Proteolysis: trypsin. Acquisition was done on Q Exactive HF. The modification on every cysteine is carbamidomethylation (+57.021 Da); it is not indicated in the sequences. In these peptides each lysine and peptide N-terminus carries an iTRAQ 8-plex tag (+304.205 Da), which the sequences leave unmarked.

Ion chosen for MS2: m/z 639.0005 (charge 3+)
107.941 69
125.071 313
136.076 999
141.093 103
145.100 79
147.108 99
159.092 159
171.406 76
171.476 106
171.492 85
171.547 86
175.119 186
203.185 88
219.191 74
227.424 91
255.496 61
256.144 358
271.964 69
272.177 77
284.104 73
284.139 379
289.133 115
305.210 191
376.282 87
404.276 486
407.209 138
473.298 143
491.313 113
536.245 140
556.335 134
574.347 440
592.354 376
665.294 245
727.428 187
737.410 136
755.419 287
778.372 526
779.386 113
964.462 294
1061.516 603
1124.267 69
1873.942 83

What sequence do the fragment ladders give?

Neutral mass 1913.980 Da (precursor m/z 639.0005, 3+).

y ladder, starting at 19.018 for water plus a proton, read from the C-terminus:
y1 175.119: +156.101 = R
y3 407.209: +232.090 = possibly M + T (order not shown)
y4 536.245: +129.036 = E
y5 665.294: +129.049 = E
y6 778.372: +113.078 = L/I
y7 964.462: +186.090 = W
y8 1061.516: +97.054 = P
The last y ion falls 853.47 short of MH+, which corresponds to an open gap

b ions, from the N-terminus, starting at a proton (1.007):
b1 404.276: +403.269 = V with the terminal +304.21
b2 491.313: +87.037 = S
b3 592.354: +101.041 = T
b4 755.419: +163.065 = Y

Between the cleavages of b 755.419 and y 1061.516, by the precursor mass: 99.06 = V

Together the steps give VSTYVPWLEE(232.090 Da)R, with each open stretch written as its mass. I and L are not distinguished.

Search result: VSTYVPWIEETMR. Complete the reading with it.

TM weighs 232.088, for the gap of 232.090.
Its calculated mass is 1913.986 Da, and the precursor gives 1913.980.

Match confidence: 99%
Annotation: 136.076 -> Y immonium | 1061.516 -> y8 | 778.372 -> y6 | 404.276 -> b1 | 574.347 -> b3-H2O | 284.139 -> internal PW | 592.354 -> b3 | 256.144 -> internal PW-CO | 964.462 -> y7 | 755.419 -> b4 | 665.294 -> y5 | 305.210 -> tag ion | 727.428 -> a4 | 175.119 -> y1 | 159.092 -> W immonium | 473.298 -> b2-H2O | 536.245 -> y4 | 407.209 -> y3 | 737.410 -> b4-H2O | 289.133 -> y2-NH3 | 491.313 -> b2 | 376.282 -> a1